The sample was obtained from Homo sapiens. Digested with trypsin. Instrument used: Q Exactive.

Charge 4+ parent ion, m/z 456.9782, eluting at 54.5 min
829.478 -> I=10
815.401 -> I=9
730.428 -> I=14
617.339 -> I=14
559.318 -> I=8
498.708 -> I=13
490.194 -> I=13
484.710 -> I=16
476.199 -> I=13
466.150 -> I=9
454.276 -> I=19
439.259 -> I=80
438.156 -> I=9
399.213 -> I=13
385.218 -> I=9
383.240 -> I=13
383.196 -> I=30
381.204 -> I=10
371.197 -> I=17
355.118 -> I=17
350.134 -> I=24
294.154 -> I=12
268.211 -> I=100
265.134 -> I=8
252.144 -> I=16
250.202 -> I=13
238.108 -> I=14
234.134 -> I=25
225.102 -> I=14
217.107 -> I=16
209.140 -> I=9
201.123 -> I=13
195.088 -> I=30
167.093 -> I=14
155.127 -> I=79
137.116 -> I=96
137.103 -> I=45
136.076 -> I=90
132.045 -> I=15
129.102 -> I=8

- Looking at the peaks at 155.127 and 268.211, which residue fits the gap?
  It works out to 113.084, which fits leucine or isoleucine (L/I) (residue mass 113.084).

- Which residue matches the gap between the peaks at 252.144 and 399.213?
  The interval measures 147.069 and matches phenylalanine (F), residue mass 147.068.

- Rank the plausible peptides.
  1. DK(+8.01)FNEC(+57.02)GHVLYADIK(+8.01) (prob. 0.99)

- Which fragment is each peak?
  y1 155.127 | y2 268.211 | y3 383.240 | y4 454.276 | y5 617.339 | y6 730.428 | b2 252.144 | b3 399.213 | b8^2+ 498.708 | y1-H2O 137.116 | y2-H2O 250.202 | b2-H2O 234.134 | b3-H2O 381.204 | b8-NH3^2+ 490.194 | internal GH-CO 167.093 | internal GH 195.088 | internal GHV 294.154 | internal YAD 350.134 | internal C(+57.02)GH 355.118 | imm(Y) 136.076

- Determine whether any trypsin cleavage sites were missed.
  No site was missed.

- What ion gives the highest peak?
  The ion at m/z 268.211 is y2, corresponding to the last 2 residues (IK), charge 1+.

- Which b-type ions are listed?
  b2, b3 and b8.

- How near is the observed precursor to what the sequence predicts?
  Referenced to the computed m/z of 456.9785, the error is -0.6 ppm.